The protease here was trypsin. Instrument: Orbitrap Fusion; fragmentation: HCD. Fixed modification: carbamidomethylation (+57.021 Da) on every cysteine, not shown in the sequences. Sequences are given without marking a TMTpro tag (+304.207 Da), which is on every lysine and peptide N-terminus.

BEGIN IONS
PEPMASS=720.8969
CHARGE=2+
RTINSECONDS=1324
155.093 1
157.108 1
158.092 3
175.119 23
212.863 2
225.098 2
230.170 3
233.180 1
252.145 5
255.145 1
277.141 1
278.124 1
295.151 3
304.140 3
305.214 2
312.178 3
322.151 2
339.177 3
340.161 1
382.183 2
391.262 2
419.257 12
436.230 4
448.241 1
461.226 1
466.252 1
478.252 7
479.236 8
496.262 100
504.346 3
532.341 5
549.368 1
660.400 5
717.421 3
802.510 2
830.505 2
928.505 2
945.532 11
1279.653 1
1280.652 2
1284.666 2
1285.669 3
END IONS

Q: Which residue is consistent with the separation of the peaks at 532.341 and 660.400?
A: For a gap of 128.059, the match is glutamine (Q), with residue mass 128.059.

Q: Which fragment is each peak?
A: 175.119 (y1 +R), 312.178 (y2 +H), 496.262 (y4 +PS), 419.257 (b1 +N), 532.341 (b2 +L), 660.400 (b3 +Q), 717.421 (b4 +G), 830.505 (b5 +L), 945.532 (b6 +D), 157.108 (y1-H2O), 158.092 (y1-NH3), 295.151 (y2-NH3), 382.183 (y3-NH3), 478.252 (y4-H2O), 479.236 (y4-NH3), 928.505 (b6-NH3), 391.262 (a1), 504.346 (a2), 802.510 (a5), 225.098 (internal-SH), 304.140 (internal-PSH-H2O), 322.151 (internal-PSH), 305.214 (intact tag)

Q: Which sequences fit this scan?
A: NLQGLDPSHR
Confidence in the match: very high

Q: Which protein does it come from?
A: Cholecystokinin (Cck, P01355), residues 82 to 91.

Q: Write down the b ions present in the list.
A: b1, b2, b3, b4, b5 and b6.

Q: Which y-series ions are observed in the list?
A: y1, y2 and y4.